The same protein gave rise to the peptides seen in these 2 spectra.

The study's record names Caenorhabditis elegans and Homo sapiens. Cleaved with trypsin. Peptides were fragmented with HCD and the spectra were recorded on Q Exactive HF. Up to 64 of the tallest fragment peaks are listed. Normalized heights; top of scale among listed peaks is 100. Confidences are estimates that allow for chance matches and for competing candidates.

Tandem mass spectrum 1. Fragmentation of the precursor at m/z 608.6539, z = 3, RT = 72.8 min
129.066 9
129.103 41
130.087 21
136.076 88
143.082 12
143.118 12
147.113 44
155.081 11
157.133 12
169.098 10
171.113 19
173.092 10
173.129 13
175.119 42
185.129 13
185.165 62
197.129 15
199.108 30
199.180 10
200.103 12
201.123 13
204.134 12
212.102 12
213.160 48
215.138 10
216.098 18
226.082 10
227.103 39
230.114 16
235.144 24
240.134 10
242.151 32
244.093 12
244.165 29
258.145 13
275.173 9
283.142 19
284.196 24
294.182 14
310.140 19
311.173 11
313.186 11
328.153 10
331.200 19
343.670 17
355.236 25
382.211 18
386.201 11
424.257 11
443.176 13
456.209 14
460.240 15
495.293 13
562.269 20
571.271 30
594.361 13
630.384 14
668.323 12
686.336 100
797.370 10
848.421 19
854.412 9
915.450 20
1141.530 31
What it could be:
1. IVAAVASAPETQPEESPK: very high, 99%
Fragment annotation:
129.066 9 unknown
129.103 41 y1-18
130.087 21 y1-17
136.076 88 unknown
143.082 12 int(AA)
143.118 12 int(VA-28)
147.113 44 y1
155.081 11 unknown
157.133 12 unknown
169.098 10 int(AP)
171.113 19 int(VA)
173.092 10 unknown
173.129 13 unknown
175.119 42 unknown
185.129 13 unknown
185.165 62 a2
197.129 15 unknown
199.108 30 int(PE-28)
199.180 10 unknown
200.103 12 unknown
201.123 13 unknown
204.134 12 unknown
212.102 12 int(TQ-18)
213.160 48 b2
215.138 10 unknown
216.098 18 unknown
226.082 10 unknown
227.103 39 int(PE)
230.114 16 int(TQ)
235.144 24 unknown
240.134 10 int(VAS-18)
242.151 32 int(VAA)
244.093 12 unknown
244.165 29 y2
258.145 13 int(VAS)
275.173 9 unknown
283.142 19 unknown
284.196 24 b3
294.182 14 unknown
310.140 19 int(PET-18)
311.173 11 unknown
313.186 11 y3-18
328.153 10 int(PET)
331.200 19 y3
343.670 17 y6^2
355.236 25 b4
382.211 18 unknown
386.201 11 unknown
424.257 11 unknown
443.176 13 int(PEES)
456.209 14 int(PETQ)
460.240 15 y4
495.293 13 unknown
562.269 20 y10-18^2
571.271 30 y10^2
594.361 13 b7-18
630.384 14 unknown
668.323 12 y6-18
686.336 100 y6
797.370 10 y7-17
848.421 19 unknown
854.412 9 unknown
915.450 20 y8
1141.530 31 y10

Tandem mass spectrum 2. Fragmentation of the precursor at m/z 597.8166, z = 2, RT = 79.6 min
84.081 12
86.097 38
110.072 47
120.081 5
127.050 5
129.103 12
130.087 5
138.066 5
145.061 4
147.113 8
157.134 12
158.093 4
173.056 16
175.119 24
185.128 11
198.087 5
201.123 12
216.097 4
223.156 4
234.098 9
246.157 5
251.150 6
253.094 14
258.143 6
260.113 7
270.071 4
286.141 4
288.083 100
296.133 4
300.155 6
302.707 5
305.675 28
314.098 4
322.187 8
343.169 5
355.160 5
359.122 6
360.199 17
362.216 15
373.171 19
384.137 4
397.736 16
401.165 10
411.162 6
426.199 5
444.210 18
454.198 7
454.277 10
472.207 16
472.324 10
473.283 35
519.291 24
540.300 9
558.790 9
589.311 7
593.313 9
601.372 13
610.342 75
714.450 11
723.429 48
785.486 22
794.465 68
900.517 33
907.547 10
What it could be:
1. N[Deamidated]GDIALHLNAR: very high, 99%
Fragment annotation:
84.081 12 unknown
86.097 38 Imm-L/I
110.072 47 Imm-H
120.081 5 unknown
127.050 5 unknown
129.103 12 unknown
130.087 5 unknown
138.066 5 unknown
145.061 4 a2
147.113 8 unknown
157.134 12 int(IA-28)
158.093 4 y1-17
173.056 16 b2
175.119 24 y1
185.128 11 int(IA)
198.087 5 unknown
201.123 12 unknown
216.097 4 unknown
223.156 4 int(LH-28)
234.098 9 unknown
246.157 5 y2
251.150 6 int(LH)
253.094 14 unknown
258.143 6 unknown
260.113 7 unknown
270.071 4 b3-18
286.141 4 int(GDI)
288.083 100 b3
296.133 4 unknown
300.155 6 int(DIA)
302.707 5 unknown
305.675 28 y5^2
314.098 4 unknown
322.187 8 int(ALH)
343.169 5 y3-17
355.160 5 unknown
359.122 6 unknown
360.199 17 y3
362.216 15 y6^2
373.171 19 a4
384.137 4 b4-17
397.736 16 y7^2
401.165 10 b4
411.162 6 unknown
426.199 5 unknown
444.210 18 a5
454.198 7 b5-18
454.277 10 y8^2
472.207 16 b5
472.324 10 unknown
473.283 35 y4
519.291 24 unknown
540.300 9 y10^2
558.790 9 unknown
589.311 7 unknown
593.313 9 y5-17
601.372 13 unknown
610.342 75 y5
714.450 11 unknown
723.429 48 y6
785.486 22 unknown
794.465 68 y7
900.517 33 unknown
907.547 10 y8

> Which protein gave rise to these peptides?
32 kDa GBP (lec-2, Q20684, Caenorhabditis elegans).

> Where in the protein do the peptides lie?
IVAAVASAPETQPEESPK (943-960), NGDIALHLNAR (1153-1163).

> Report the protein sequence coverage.
29 of 1245 residues covered (2%).